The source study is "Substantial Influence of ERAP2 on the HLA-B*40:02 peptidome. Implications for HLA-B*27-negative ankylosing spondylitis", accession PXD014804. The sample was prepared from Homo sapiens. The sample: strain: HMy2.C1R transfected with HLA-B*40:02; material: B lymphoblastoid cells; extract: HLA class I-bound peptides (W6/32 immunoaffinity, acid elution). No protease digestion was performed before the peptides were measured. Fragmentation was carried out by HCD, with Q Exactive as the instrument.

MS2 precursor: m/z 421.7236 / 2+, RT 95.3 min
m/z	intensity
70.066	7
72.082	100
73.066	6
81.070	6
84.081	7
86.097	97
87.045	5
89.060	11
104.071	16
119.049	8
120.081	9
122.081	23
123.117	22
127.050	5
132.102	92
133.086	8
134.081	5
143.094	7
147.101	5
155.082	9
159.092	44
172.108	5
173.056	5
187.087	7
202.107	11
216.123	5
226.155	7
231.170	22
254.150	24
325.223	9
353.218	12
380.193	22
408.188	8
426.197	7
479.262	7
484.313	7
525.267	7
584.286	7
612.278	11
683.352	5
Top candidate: GDWPGVVL
Probability correct: 98%
Other candidates: n/a
Chemical formula: C40H59N9O11 | Error: -0.9 ppm | Share of listed intensity explained: 64% | Cleavages seen: 4 of 7 | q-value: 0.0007 | Protein: Prolyl 3-hydroxylase 1 (P3H1, Q32P28) | Position in protein: 49-56 | Precursor neutral mass: 841.433 Da | Residues whose order the peaks leave open: G1-D2, P4-V6
Marked peaks:
mz,ion
132.102,y1
231.170,y2
484.313,y5
173.056,b2
612.278,b6
584.286,a6
155.082,internal PG
254.150,internal PGV
353.218,internal PGVV
70.066,imm. P
72.082,imm. V
86.097,imm. L/I
159.092,imm. W